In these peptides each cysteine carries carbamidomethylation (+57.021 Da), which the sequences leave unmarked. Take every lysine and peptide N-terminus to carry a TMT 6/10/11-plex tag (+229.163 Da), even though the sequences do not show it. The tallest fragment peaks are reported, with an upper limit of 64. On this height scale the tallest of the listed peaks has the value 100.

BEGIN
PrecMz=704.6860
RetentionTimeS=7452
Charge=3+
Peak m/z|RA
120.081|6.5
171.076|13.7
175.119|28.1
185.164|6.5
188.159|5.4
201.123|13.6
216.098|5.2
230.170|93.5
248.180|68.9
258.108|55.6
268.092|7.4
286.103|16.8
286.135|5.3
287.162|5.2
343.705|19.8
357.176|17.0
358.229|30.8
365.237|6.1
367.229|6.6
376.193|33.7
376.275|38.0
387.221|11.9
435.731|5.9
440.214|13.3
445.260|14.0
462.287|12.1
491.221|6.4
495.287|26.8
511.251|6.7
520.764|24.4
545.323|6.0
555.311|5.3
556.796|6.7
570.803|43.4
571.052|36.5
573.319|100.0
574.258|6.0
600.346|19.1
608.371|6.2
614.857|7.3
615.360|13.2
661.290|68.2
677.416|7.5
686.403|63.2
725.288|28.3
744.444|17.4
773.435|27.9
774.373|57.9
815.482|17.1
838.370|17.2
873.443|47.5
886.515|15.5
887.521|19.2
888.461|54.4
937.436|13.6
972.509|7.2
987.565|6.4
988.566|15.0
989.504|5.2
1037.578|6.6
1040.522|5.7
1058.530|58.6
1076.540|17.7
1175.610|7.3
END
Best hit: QSQISDTSVVLSM[Oxidation]DNSR (prob. 99%)
Chemical formula: C82[13C]4H147N24[15N]O34S; Monoisotopic mass: 2111.0368 Da; Error: -0.3 ppm; Bonds covered: 14 of 16; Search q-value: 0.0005; Measured neutral mass: 2111.036 Da; Residues the ladder does not order: S12-M13, N15-S16
Matched peaks: 175.119 [y1] | 230.170 [whole tag] | 358.229 [b1] | 376.193 [y3] | 387.221 [TSVV internal] | 445.260 [b2] | 491.221 [y4] | 545.323 [a3] | 555.311 [b3-18] | 573.319 [b3] | 574.258 [y5-64] | 661.290 [y6-64] | 686.403 [b4] | 725.288 [y6] | 773.435 [b5] | 774.373 [y7-64] | 838.370 [y7] | 873.443 [y8-64] | 888.461 [b6] | 937.436 [y8] | 972.509 [y9-64] | 989.504 [b7] | 1058.530 [b8-18] | 1076.540 [b8] | 1175.610 [b9]

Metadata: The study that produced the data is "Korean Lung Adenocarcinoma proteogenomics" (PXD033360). Taxonomy: Homo sapiens. The sample: material: lung tissue; clinical group: never-smoker lung adenocarcinoma without EGFR or ALK alteration; extract: tryptic peptides, high-pH reversed-phase fraction, global proteome; fraction: 22. Enzyme used for proteolysis: trypsin. Tandem mass spectra were obtained on Q Exactive by means of HCD fragmentation.